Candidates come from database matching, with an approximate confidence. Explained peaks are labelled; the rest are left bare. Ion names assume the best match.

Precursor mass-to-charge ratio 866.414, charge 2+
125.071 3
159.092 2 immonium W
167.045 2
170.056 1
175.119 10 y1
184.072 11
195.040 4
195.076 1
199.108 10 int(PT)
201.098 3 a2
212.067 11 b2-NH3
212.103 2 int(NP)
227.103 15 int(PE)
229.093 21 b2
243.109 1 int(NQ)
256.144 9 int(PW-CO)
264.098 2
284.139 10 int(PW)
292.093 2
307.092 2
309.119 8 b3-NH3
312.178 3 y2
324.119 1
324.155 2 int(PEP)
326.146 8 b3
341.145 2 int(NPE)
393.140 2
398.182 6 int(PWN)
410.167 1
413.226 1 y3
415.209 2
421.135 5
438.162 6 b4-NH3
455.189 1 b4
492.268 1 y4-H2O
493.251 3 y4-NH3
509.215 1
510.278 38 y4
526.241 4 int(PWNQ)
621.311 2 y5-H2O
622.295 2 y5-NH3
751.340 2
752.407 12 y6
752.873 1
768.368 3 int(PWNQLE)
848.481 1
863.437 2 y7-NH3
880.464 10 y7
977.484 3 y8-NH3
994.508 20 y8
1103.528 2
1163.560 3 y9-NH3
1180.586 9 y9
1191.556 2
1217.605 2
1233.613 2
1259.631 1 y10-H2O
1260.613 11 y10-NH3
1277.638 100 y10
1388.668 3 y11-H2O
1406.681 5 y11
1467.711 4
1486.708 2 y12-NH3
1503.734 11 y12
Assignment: NNPEPWNQLEPTHR (0.99)
Mods: none
Chemical formula: C75H110N24O24
Calculated monoisotopic mass: 1730.8125 Da
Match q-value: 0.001
Source protein: Cytochrome c oxidase subunit NDUFA4 (NDUFA4, A0A9F2R0L8)
Residues: 40-53
Organism: Python bivittatus
Observed mass: 1730.813 Da
Residues whose order the peaks leave open: L9-E10

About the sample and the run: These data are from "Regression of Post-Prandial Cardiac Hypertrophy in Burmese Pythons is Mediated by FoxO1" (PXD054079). Source organism: Python bivittatus. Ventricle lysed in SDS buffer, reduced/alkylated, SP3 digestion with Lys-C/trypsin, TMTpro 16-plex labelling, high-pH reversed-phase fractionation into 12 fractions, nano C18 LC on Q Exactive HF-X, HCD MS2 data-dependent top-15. Enzyme: trypsin. Acquisition was done on Q Exactive HF-X. Fragment peaks have been charge-reduced to 1+ wherever their charge could be determined.